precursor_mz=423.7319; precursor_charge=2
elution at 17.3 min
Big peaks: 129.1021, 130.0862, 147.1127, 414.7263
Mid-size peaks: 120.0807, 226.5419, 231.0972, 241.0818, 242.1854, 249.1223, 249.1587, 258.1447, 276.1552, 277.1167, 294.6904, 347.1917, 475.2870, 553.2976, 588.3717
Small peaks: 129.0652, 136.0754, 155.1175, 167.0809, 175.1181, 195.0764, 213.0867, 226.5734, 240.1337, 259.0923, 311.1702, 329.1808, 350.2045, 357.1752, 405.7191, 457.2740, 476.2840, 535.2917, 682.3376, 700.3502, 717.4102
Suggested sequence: EELKAEK, 99%
Modifications: none
Molecular formula: C36H63N9O14
Calculated monoisotopic mass: 845.4494 Da
Explained intensity: 77%
Cleavages seen: 6 of 6
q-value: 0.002
Species: Fervidobacterium pennivorans
Measured neutral mass: 845.449 Da
Matched peaks: y1-H2O 129.1021 | y1-NH3 130.0862 | y1 147.1127 | a2 231.0972 | b2-H2O 241.0818 | int. LK 242.1854 | y2-H2O 258.1447 | b2 259.0923 | y2 276.1552 | y5(2+) 294.6904 | y3-H2O 329.1808 | y3 347.1917 | y6-H2O(2+) 350.2045 | parent-H2O(2+) 414.7263 | y4-H2O 457.2740 | y4 475.2870 | b5-H2O 553.2976 | y5 588.3717 | b6-H2O 682.3376 | b6 700.3502 | y6 717.4102

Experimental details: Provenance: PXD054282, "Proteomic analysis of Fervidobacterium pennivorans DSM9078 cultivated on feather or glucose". Sample organism: Fervidobacterium pennivorans DSM 9078. The protease here was trypsin. These spectra were measured on Orbitrap Exploris 480.